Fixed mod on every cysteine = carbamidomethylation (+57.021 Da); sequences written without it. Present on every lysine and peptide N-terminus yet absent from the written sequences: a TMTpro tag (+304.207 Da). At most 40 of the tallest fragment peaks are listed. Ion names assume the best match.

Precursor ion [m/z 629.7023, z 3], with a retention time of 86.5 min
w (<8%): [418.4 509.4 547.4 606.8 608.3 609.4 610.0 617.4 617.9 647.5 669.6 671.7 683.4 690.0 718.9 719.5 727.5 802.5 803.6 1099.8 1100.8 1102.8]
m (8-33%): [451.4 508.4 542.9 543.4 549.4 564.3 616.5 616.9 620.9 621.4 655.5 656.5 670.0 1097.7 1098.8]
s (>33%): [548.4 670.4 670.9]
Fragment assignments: b9++ 670.4, y2 548.4, b8++ 620.9, y2 isotope 549.4, y1 451.4, b7++ 564.3, y3 647.5
Top hit: FYNNVQGLVPK
Est. probability: 0.90
Monoisotopic mass: 1886.0911 Da
Precursor error: -3.2 ppm
Intensity explained: 49%
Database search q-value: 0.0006
From protein: Protein RRP5 homolog (PDCD11, Q14690)
Residues: 561-571
Species: Homo sapiens
Precursor neutral mass: 1886.085 Da
Residues whose order the peaks leave open: F1-G7

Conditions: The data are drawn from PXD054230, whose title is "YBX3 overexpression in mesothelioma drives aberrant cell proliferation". Sample from Homo sapiens. Protease for the digest: trypsin. Which instrument and fragmentation? Orbitrap Fusion Lumos and CID. Fragment m/z values are accurate only to about 0.5.